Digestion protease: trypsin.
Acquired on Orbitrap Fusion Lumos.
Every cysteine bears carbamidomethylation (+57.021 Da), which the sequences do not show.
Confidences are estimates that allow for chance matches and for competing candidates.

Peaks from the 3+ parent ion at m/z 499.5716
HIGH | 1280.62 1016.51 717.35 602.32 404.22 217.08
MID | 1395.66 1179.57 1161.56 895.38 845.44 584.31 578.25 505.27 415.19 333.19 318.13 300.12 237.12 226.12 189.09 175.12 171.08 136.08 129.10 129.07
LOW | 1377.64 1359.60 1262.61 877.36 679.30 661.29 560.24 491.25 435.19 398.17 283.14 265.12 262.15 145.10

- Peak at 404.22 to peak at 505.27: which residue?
  Taking the difference yields 101.05, in agreement with threonine (T), residue mass 101.05.

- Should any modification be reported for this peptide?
  No.

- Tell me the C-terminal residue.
  Arginine, symbol R.

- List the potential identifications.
  TDTYGNKDPTAASR
Certainty: high, 99%
Could also be: none

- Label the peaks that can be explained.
  m/z 136.08: immonium Y
m/z 175.12: y1
m/z 189.09: a2
m/z 217.08: b2
m/z 237.12: int TY-CO
m/z 262.15: y2
m/z 265.12: int TY
m/z 300.12: b3-H2O
m/z 318.13: b3
m/z 333.19: y3
m/z 404.22: y4
m/z 415.19: int GNKD
m/z 505.27: y5
m/z 584.31: y6-H2O
m/z 602.32: y6
m/z 717.35: y7
m/z 845.44: y8
m/z 877.36: b8-H2O
m/z 895.38: b8
m/z 1016.51: y10
m/z 1161.56: y11-H2O
m/z 1179.57: y11
m/z 1262.61: y12-H2O
m/z 1280.62: y12
m/z 1377.64: y13-H2O
m/z 1395.66: y13

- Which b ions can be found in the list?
  b2, b3 and b8.